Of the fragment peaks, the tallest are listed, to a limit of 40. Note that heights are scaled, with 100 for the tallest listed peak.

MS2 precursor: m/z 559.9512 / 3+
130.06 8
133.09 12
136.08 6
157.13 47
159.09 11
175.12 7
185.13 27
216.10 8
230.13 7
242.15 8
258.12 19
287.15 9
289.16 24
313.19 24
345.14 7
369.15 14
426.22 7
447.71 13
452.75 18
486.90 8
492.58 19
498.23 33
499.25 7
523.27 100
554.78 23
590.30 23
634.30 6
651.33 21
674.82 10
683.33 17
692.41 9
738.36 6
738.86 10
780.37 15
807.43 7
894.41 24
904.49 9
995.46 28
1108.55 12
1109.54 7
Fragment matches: y(1) = 175.12 | y(3) = 289.16 | y(4) = 426.22 | y(5) = 523.27 | y(6) = 651.33 | y(7) = 780.37 | y(8) = 894.41 | y(8)^2+ = 447.71 | y(9) = 995.46 | y(9)^2+ = 498.23 | y(10) = 1108.55 | y(10)^2+ = 554.78 | y(11)^2+ = 590.30 | y(12)^2+ = 683.33 | b(2) = 185.13 | b(3) = 313.19 | y(6)-17 = 634.30 | y(12)-17^2+ = 674.82 | y(13)-18^2+ = 738.36 | y(13)-17^2+ = 738.86 | a(2) = 157.13 | internal TN = 216.10 | internal WA-28 = 230.13 | internal LQ = 242.15 | internal WA = 258.12 | internal TNE = 345.14 | Imm-W = 159.09
Interpretation: ALQWALTNEQPHGGR
How sure: high
Modifications: none
Elemental formula: C73H112N24O22
Calculated monoisotopic mass: 1676.8383 Da
Precursor mass error: -3.9 ppm
Organism: Homo sapiens
Observed mass: 1676.832 Da
Order not shown by the fragments: A1-L2

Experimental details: The material is from Homo sapiens. Fragmentation technique: HCD.